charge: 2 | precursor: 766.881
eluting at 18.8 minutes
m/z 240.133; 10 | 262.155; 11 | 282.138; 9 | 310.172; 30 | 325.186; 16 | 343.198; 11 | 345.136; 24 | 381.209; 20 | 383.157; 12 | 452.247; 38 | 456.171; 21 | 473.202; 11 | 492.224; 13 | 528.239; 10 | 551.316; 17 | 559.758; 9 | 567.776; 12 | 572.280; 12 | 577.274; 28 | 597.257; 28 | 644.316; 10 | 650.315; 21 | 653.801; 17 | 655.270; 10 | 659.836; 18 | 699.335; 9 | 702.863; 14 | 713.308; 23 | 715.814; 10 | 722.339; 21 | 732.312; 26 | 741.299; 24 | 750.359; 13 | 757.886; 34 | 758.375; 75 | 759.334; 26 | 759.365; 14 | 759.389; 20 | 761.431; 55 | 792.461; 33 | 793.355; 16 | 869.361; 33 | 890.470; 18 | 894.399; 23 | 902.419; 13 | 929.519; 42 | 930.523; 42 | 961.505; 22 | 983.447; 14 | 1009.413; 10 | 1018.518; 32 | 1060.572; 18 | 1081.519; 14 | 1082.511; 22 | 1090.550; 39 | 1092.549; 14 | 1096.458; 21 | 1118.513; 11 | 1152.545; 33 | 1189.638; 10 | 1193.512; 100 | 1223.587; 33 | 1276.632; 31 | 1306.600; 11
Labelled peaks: y2 310.172 | y3 381.209 | y4 452.247 | y5 551.316 | y7 792.461 | y8 929.519 | y9 1060.572 | b3 345.136 | b4 473.202 | b6 741.299 | b7 869.361 | b9 1081.519 | b10 1152.545 | b11 1223.587 | b4-NH3 456.171 | b10-H2O²⁺ 567.776 | parent-H2O²⁺ 757.886 | parent-NH3²⁺ 758.375 | y8 13C 930.523
Leading candidate: TNEQMHQLVAAYK (0.99)
Neutral mass: 1531.747 Da; Order not shown by the fragments: T1-E3, Y12-K13

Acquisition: organism=Mus musculus. The sample: material: spleen macrophages; health: beta-thalassemia; genotype: Hbbth3/+ (heterozygous beta1/beta2 globin deletion). The proteins underwent trypsin digestion. Measurements were performed with timsTOF Pro 2 as the instrument.